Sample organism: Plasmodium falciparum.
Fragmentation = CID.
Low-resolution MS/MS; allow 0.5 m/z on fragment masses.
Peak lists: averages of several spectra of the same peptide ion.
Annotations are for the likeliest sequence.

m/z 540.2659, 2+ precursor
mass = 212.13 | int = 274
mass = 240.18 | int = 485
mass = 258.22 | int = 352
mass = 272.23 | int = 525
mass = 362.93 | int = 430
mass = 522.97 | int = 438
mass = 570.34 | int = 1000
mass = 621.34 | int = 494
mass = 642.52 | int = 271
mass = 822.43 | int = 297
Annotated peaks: b2-H2O at 240.18; b2 at 258.22; y2 at 272.23; y7-H3PO4++ at 362.93; y5 at 570.34; y7 at 822.43
Candidates, best first:
#1 K(+42.01)ST(+79.97)AGK(+42.01)APR	70%
#2 (+42.01)-KST(+79.97)AGK(+42.01)APR	20%
The peaks do not settle the modification site.